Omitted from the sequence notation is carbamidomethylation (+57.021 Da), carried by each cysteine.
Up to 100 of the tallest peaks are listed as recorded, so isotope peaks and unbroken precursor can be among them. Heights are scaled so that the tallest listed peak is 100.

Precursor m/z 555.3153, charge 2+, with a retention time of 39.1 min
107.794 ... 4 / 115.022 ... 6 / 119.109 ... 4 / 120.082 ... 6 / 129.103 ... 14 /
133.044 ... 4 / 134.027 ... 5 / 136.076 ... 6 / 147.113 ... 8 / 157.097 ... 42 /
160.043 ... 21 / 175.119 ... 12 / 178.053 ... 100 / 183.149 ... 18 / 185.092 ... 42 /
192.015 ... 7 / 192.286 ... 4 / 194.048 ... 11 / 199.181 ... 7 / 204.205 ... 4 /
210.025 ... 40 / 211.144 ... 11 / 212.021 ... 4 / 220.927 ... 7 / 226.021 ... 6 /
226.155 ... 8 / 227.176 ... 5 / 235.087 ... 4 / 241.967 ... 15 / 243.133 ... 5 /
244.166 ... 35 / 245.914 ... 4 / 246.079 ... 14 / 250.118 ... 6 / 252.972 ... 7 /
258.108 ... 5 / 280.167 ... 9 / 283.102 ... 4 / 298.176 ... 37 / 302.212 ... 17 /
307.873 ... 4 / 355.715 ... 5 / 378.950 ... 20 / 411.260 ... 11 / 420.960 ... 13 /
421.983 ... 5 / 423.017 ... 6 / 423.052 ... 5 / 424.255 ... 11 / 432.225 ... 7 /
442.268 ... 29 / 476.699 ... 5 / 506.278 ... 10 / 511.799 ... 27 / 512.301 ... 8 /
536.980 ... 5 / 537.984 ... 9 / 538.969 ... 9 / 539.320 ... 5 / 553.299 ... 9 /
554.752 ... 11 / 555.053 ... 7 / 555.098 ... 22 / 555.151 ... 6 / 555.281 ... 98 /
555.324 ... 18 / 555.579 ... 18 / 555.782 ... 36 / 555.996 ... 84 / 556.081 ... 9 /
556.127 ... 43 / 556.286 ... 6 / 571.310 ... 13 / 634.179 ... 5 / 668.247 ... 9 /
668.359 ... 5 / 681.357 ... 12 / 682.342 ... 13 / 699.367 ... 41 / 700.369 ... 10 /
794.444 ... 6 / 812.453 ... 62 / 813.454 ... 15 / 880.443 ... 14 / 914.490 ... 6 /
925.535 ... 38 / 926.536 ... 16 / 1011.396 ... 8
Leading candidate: SPLLQEPTPK
ID confidence: very strong
Not ruled out: n/a
PTMs: none | Formula: C50H84N12O16 | Calculated mass: 1108.6128 Da | Precursor mass error: +2.9 ppm | Backbone bonds with an ion: 8 of 9 | Protein match: Zinc finger protein 174 (ZNF174, Q15697) | Protein's organism: Homo sapiens
Matched peaks: y1-H2O 129.103, y1 147.113, a2 157.097, PL-CO internal 183.149, b2 185.092, LL-CO internal 199.181, PL internal 211.144, y2-H2O 226.155, LL internal 227.176, y2 244.166, QE internal 258.108, b3-H2O 280.167, b3 298.176, b4 411.260, y4-H2O 424.255, y4 442.268, y9 2+ 511.799, y9 2+ M+1 512.301, b5 539.320, y5-H2O 553.299, y5 571.310, b6 668.359, y6-H2O 681.357, y6-NH3 682.342, y6 699.367, y6 M+1 700.369, y7-H2O 794.444, y7 812.453, y7 M+1 813.454, y8 925.535, y8 M+1 926.536

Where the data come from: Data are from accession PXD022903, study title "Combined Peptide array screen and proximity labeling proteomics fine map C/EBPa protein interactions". Taxon: Homo sapiens. Experimental condition: strain: NB4; material: cells; extract: neutravidin pulldown of biotinylated proteins; method: BioID, label-free DDA, Q Exactive HF-X. Cleaved with trypsin. Spectra were acquired by HCD fragmentation.